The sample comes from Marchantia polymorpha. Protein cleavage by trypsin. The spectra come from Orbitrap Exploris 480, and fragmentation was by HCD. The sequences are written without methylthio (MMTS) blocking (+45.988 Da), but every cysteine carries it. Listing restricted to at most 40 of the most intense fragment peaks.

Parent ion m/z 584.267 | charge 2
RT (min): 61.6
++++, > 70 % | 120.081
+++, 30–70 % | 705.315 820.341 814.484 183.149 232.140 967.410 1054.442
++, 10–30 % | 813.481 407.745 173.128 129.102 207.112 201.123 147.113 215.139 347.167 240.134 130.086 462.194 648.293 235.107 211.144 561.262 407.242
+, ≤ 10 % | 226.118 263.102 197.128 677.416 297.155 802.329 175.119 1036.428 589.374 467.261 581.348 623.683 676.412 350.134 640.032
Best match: LSFDGSVDDGR
Confidence: 0.99
PTMs: none | Formula: C48H74N14O20 | Theoretical neutral mass: 1166.5204 Da | Share of listed intensity explained: 60% | Backbone bonds with an ion: 10 of 10 | Observed mass: 1166.519 Da | Residues the ladder does not order: none
Assignments: 120.081 imm. F, 173.128 a2, 175.119 y1, 201.123 b2, 207.112 int(SF-CO), 232.140 y2, 235.107 int(SF), 263.102 int(FD), 347.167 y3, 350.134 int(SFD), 462.194 y4, 561.262 y5, 648.293 y6, 705.315 y7, 802.329 y8-H2O, 820.341 y8, 967.410 y9, 1036.428 y10-H2O, 1054.442 y10